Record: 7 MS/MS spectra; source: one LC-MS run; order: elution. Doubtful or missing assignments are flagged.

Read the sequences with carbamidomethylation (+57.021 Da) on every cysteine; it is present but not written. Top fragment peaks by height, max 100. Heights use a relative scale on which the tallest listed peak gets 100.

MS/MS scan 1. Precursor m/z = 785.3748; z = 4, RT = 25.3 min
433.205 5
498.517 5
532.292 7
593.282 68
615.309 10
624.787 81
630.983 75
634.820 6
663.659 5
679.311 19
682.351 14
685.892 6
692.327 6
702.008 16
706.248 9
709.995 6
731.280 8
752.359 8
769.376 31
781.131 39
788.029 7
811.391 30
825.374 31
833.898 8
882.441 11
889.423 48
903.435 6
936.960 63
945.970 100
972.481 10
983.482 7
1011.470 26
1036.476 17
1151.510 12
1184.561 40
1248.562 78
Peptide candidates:
1. LRPEGEEAEKEDEHKIPN(deam)GNSVM(ox)VEER, probability 98%
Monoisotopic mass: 3137.4571 Da
Mass error: +4.1 ppm
Share of listed intensity explained: 86%
Fragment annotation:
- 433.205: y3
- 593.282: b15+++
- 615.309: y5-CH4SO
- 624.787: y11++
- 630.983: b16+++
- 634.820: b11++
- 679.311: y5
- 682.351: b6
- 692.327: b12++
- 709.995: y18+++
- 769.376: precursor-CH4SO++++
- 811.391: b7
- 825.374: b14++
- 882.441: b8
- 889.423: b15++
- 936.960: b16-H2O++
- 945.970: b16++
- 972.481: y9-CH4SO
- 983.482: a9
- 1011.470: b9
- 1036.476: y9
- 1151.510: y10
- 1184.561: y11-CH4SO
- 1248.562: y11

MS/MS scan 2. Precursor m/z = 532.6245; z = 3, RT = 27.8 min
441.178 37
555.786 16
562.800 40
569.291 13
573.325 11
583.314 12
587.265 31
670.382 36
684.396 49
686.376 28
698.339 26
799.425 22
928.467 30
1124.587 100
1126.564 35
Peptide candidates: none found

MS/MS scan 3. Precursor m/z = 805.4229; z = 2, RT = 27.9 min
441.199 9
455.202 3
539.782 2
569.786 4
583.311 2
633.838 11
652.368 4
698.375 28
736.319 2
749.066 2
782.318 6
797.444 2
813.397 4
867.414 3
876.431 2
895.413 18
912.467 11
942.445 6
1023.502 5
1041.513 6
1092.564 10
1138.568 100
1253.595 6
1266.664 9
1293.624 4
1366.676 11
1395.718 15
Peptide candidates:
1. TIEKPVEDPS(fo)ELPK, probability 85%
Monoisotopic mass: 1608.8247 Da
Mass error: +4.1 ppm
Share of listed intensity explained: 81%
Fragment annotation:
- 441.199: int. PVED
- 569.786: y10++
- 583.311: y5-H2O
- 633.838: y11++
- 698.375: y6
- 797.444: b7
- 813.397: y7
- 912.467: b8
- 942.445: y8
- 1023.502: y9-H2O
- 1041.513: y9
- 1138.568: y10
- 1253.595: b11
- 1266.664: y11
- 1366.676: b12
- 1395.718: y12

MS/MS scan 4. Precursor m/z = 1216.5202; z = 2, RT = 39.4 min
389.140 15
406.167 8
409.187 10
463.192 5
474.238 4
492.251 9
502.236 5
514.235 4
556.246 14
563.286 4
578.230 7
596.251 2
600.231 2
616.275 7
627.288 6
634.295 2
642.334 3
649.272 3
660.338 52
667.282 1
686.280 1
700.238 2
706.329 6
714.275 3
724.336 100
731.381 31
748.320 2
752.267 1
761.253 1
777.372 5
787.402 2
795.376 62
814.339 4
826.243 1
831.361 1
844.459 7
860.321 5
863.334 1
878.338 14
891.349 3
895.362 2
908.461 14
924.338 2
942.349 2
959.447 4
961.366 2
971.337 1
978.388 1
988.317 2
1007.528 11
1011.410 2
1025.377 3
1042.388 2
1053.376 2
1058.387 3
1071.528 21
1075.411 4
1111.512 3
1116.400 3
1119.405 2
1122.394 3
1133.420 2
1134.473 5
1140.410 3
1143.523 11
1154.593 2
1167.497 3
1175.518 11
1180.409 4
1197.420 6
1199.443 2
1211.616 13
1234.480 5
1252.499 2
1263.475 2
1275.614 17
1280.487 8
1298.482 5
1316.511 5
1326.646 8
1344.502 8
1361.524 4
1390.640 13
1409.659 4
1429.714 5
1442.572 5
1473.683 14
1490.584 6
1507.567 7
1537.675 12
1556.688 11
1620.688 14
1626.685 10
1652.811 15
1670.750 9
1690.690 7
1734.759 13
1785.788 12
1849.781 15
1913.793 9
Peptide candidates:
1. QYNLDNM(diox)MDGFYIAPAFM(ox)DK, probability 50%
2. QYNLDNMM(diox)DGFYIAPAFM(ox)DK, probability 40%
The doubt is over which residue is modified.
Fragment annotation for the first candidate:
- 406.167: b3
- 492.251: y4-CH4SO
- 502.236: b4-NH3
- 556.246: y4
- 563.286: y5-CH4SO
- 578.230: int. PAFM(ox)D
- 616.275: b5-H2O
- 627.288: y5
- 634.295: b5
- 660.338: y6-CH4SO
- 706.329: y6-H2O
- 724.336: y6
- 731.381: y7-CH4SO
- 748.320: b6
- 777.372: y7-H2O
- 795.376: y7
- 844.459: y8-CH4SO
- 908.461: y8
- 1007.528: y9-CH4SO
- 1025.377: b8-NH3
- 1042.388: b8
- 1071.528: y9
- 1140.410: b9-NH3
- 1154.593: y10-CH4SO
- 1197.420: b10-NH3
- 1211.616: y11-CH4SO
- 1275.614: y11
- 1326.646: y12-CH4SO
- 1344.502: b11-NH3
- 1361.524: b11
- 1390.640: y12
- 1507.567: b12-NH3
- 1690.690: b14-H2O
- 1734.759: y15-CH4SO
- 1849.781: y16-CH4SO
- 1913.793: y16

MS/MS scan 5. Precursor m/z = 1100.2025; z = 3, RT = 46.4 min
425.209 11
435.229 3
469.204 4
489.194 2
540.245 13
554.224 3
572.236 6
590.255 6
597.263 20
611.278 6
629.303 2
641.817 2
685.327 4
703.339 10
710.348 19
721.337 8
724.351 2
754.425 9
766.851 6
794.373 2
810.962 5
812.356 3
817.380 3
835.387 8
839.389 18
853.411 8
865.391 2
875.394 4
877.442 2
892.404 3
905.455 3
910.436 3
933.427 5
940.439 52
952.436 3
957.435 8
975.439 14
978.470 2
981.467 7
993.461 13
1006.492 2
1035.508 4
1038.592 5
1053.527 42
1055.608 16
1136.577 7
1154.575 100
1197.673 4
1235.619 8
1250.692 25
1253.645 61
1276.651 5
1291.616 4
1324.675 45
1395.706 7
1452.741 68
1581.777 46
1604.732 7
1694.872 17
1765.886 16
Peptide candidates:
1. EFETTLNGTPQDQAALEGAAVTLTELGDYSR isolated at M+1, probability 98%
Monoisotopic mass: 3296.5685 Da
Share of listed intensity explained: 80%
Fragment annotation:
- 425.209: y3
- 469.204: int. PQDQ
- 489.194: b4-H2O
- 540.245: y4
- 590.255: b5-H2O
- 597.263: y5
- 611.278: int. PQDQAA
- 703.339: b6-H2O
- 710.348: y6
- 721.337: b6
- 817.380: b7-H2O
- 835.387: b7
- 839.389: y7
- 875.394: b8-NH3
- 892.404: b8
- 940.439: y8
- 975.439: b9-H2O
- 993.461: b9
- 1035.508: y9-H2O
- 1053.527: y9
- 1136.577: y10-H2O
- 1154.575: y10
- 1235.619: y11-H2O
- 1253.645: y11
- 1324.675: y12
- 1395.706: y13
- 1452.741: y14
- 1581.777: y15
- 1694.872: y16
- 1765.886: y17

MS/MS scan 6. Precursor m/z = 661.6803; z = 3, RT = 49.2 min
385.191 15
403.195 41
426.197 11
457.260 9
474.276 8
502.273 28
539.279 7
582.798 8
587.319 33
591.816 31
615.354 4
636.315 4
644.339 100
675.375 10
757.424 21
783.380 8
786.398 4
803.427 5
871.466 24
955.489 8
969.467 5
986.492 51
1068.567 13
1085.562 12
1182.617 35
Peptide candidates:
1. (fo)-IFNVLGEPVDNLGPVDTR, probability 85%
Monoisotopic mass: 1982.0109 Da
Mass error: +4.1 ppm
Share of listed intensity explained: 85%
From protein: ATP synthase subunit beta, chloroplastic (atpB, P19366)
Fragment annotation:
- 385.191: b3-H2O
- 403.195: b3
- 426.197: int. PVDN
- 474.276: a4
- 502.273: b4
- 587.319: y5
- 591.816: y11++
- 615.354: b5
- 644.339: y6
- 757.424: y7
- 871.466: y8
- 969.467: y9-NH3
- 986.492: y9
- 1085.562: y10
- 1182.617: y11

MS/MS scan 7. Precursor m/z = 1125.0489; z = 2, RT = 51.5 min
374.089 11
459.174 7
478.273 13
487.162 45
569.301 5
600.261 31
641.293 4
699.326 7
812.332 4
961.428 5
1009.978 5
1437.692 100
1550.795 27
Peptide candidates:
1. (fo)-DDDLLVLPTDAALFEDPSFK, probability 25%
Fragment annotation:
- 374.089: b3
- 478.273: y4
- 569.301: int. PTDAAL
- 600.261: b5
- 699.326: b6
- 1437.692: y13
- 1550.795: y14

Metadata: Sample species: Arabidopsis thaliana. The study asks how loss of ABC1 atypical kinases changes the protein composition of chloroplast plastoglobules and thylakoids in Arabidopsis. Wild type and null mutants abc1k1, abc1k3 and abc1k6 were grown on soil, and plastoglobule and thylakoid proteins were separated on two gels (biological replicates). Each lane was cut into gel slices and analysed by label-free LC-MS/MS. Conditions of this sample: strain: Col-0; time: 2.5 weeks growth; medium: soil, 16 hour photoperiod. For digestion, trypsin was used. Analysis was carried out on Q Exactive.